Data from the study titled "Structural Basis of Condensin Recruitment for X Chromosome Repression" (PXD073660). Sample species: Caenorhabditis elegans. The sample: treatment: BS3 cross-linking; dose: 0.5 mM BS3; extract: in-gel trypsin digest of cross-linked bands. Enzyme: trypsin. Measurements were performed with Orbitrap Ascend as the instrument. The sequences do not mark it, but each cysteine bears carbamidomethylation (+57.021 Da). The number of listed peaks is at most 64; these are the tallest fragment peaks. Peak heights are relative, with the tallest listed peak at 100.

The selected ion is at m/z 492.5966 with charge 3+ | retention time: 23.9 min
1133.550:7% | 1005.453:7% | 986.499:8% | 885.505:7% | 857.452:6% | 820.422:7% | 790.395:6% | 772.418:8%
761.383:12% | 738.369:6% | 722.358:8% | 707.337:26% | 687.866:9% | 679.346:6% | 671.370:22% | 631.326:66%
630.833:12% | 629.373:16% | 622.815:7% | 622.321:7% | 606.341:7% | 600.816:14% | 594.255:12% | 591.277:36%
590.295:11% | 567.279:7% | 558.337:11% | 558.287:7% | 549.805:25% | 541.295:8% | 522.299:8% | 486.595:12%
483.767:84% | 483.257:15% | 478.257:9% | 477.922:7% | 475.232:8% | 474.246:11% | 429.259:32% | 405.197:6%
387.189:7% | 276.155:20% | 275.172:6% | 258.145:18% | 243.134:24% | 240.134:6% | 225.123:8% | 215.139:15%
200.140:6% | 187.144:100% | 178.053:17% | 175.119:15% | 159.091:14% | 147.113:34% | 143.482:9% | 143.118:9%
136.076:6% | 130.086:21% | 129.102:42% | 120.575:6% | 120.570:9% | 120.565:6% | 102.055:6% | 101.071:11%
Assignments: immonium E 102.055, y1-18 129.102, y1-17 130.086, y1 147.113, immonium W 159.091, a2 187.144, b2 215.139, y2-18 258.145, y2 276.155, y3-18 387.189, y3 405.197, precursor-18^3 486.595, y9^2 567.279, y4 591.277, b10^2 600.816, y10-18^2 622.321, y10-17^2 622.815, y10^2 631.326, y11^2 687.866, y6 761.383, b7 772.418, b8 885.505, y8 1005.453, y9 1133.550
ID: TIKKDEGIWEQ[Deamidated]K
Estimated confidence: 99%
Mods: deamidation on Q11; Formula: C66H106N16O22; Calculated monoisotopic mass: 1474.7668 Da; Backbone bonds with an ion: 10 of 11; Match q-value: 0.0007; Protein's organism: Caenorhabditis elegans; Precursor neutral mass: 1474.768 Da; Order not fixed by the main ion series: D5-E6